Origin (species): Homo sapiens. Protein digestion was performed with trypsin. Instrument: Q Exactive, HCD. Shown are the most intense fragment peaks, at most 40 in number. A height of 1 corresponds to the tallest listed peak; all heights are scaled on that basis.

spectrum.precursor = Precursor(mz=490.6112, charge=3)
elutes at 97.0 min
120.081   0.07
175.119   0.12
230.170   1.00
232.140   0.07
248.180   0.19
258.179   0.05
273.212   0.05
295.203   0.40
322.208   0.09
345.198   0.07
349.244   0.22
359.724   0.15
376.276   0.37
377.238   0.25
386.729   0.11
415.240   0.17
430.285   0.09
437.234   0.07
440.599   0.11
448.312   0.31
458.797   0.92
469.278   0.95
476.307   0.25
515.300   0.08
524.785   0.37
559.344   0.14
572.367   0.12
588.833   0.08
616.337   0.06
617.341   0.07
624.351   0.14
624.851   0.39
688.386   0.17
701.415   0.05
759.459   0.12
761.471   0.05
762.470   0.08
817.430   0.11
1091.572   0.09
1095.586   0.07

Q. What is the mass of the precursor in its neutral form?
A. The m/z less the proton mass (1.00728), all multiplied by 3, is 1468.812 Da.

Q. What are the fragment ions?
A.
- y1 +K(tmt), 376.276
- y3++ +GR, 295.203
- y4++ +E, 359.724
- b1 +(tmt)-F, 377.238
- b2 +V, 476.307
- y2-NH3++, 258.179
- y3-NH3, 572.367
- y4-NH3, 701.415
- y5-H2O++, 415.240
- b3-CH4SO, 559.344
- b4-CH4SO, 688.386
- b5-CH4SO, 817.430
- a1, 349.244
- a2, 448.312
- prec-CH4SO+++, 469.278
- imm(F), 120.081
- intact tag, 230.170

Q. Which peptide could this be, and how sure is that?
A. (tmt)-FVM(ox)EEGRK(tmt)
ID confidence: 0.99

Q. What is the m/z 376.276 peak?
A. The peak at m/z 376.276 belongs to y1, i.e. the last residue (K), charge 1+.

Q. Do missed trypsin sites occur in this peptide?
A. 1; cleavage was missed after R7.

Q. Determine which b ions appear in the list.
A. b1 and b2.